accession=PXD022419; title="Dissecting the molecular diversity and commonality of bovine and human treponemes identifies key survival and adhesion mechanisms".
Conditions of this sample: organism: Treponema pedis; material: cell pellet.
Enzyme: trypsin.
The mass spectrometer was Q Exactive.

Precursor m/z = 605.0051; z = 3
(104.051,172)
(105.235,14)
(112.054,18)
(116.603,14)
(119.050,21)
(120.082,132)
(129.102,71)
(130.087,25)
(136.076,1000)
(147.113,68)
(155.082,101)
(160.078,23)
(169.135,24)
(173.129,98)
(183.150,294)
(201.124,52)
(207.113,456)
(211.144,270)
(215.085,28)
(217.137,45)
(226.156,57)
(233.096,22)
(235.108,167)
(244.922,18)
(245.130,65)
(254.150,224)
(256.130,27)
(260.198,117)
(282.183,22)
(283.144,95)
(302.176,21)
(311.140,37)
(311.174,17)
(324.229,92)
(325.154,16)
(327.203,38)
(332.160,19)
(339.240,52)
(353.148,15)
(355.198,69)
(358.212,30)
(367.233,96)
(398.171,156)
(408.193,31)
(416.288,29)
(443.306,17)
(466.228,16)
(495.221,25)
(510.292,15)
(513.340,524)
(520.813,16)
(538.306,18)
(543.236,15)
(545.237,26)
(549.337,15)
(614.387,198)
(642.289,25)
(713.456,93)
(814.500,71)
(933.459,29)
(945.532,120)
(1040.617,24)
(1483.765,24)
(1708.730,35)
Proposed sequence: AYYFPIIMTVTPGVIK - firm, 99%
Modified residues: none
Mass error: +2.2 ppm
Bonds covered: 12 of 15
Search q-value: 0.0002
Protein match: LysM domain-containing protein (TPE_0466, S5ZK63)
Residues: 89-104
Stretches of unproven order: A1-Y2, G13-V14
Interpreted peaks: imm(M) 104.051, imm(F) 120.082, y1-H2O 129.102, y1-NH3 130.087, imm(Y) 136.076, y1 147.113, internal-PG 155.082, internal-TV-CO 173.129, internal-PI-CO 183.150, internal-TV 201.124, a2 207.113, internal-PI 211.144, internal-MT-H2O 215.085, internal-MT 233.096, b2 235.108, internal-FP 245.130, internal-PGV 254.150, internal-TPG 256.130, y2 260.198, internal-YF-CO 283.144, internal-YF 311.140, internal-PII 324.229, internal-VTPG 355.198, internal-FPI 358.212, internal-PGVI 367.233, b3 398.171, internal-YFP 408.193, y4 416.288, y5 513.340, y10-H2O++ 520.813, b4 545.237, y6 614.387, b5 642.289, y7 713.456, y8 814.500, y9 945.532, y10-H2O 1040.617